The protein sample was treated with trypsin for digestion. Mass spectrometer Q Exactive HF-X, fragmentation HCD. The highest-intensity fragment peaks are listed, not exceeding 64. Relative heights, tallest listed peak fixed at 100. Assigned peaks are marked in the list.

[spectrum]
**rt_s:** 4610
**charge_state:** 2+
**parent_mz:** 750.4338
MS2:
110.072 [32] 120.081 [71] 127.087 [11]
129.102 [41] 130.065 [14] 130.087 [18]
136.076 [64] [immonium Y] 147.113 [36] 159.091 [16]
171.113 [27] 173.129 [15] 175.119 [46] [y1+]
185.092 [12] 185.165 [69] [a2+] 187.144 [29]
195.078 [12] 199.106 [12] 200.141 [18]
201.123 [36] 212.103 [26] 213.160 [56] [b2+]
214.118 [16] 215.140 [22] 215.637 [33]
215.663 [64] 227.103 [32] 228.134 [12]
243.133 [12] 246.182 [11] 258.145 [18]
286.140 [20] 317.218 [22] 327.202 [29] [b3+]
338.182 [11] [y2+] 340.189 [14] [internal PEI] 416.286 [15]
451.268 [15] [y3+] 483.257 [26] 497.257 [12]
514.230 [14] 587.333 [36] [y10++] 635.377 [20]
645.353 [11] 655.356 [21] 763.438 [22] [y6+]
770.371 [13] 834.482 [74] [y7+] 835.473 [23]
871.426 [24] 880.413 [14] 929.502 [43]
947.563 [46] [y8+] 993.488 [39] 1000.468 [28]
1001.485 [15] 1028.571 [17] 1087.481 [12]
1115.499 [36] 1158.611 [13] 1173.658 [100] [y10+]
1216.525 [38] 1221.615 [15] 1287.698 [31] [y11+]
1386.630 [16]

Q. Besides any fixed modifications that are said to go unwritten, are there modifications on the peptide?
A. Negative.

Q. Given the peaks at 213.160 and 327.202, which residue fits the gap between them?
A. Here the gap is 114.042, a match for asparagine (N) with its residue mass of 114.043.

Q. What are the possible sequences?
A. IVNPEIAQAILYR (99%)
Looks chimeric with: IGLTDETDYFGLR (2+), giving b2+ 171.11, y5+ 655.36, y7+ 871.43, y8+ 1000.47, y9+ 1115.50